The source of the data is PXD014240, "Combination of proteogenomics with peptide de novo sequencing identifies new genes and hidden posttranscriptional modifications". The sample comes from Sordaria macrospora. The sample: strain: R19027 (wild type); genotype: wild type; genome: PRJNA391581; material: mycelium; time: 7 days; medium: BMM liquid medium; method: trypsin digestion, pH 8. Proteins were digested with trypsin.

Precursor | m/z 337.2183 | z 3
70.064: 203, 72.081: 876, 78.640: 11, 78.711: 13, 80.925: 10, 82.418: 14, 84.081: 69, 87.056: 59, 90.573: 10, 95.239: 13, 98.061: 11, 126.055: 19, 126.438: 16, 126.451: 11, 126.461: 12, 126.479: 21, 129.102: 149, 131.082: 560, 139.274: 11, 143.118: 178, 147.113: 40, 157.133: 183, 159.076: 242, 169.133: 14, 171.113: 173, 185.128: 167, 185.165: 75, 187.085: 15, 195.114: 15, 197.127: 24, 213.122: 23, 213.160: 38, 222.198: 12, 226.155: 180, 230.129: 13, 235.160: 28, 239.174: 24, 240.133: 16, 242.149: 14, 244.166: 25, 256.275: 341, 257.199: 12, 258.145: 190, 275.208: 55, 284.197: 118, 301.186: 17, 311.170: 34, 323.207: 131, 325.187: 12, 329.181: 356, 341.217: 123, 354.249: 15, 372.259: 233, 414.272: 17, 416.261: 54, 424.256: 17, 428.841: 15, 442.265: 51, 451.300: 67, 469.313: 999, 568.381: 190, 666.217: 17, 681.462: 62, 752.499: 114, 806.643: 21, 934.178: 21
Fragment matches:
ion	m/z
y1+ +K	147.113
y2+ +K	275.208
y3+ +P	372.259
y4+ +P	469.313
y4++	235.160
y5+ +V	568.381
y6+ +I	681.462
y7+ +A	752.499
b2+ +SA	159.076
b3+ +V	258.145
b4+ +A	329.181
b5+ +I	442.265
y1-H2O+	129.102
y3-H2O+	354.249
y4-H2O+	451.300
b3-H2O+	240.133
b4-H2O+	311.170
b5-H2O+	424.256
a2+	131.082
a4+	301.186
a5+	414.272
internal AV-CO	143.118
internal AI-CO	157.133
internal VP-CO	169.133
internal AV	171.113
internal AI	185.128
internal IV-CO	185.165
internal PP	195.114
internal VP	197.127
internal IV	213.160
internal PK	226.155
internal AVA	242.149
internal VAI	284.197
internal PPK	323.207
immonium P	70.064
immonium V	72.081
immonium K-NH3	84.081
Proposed peptide: SAVAIVPPKK
Reliability: confident, 99%
Molecular formula: C47H84N12O12
Monoisotopic mass: 1008.6332 Da
Matched intensity: 86%
Bonds covered: 8 of 9
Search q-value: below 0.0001
Neutral mass: 1008.633 Da
Order taken from the database: S1-A2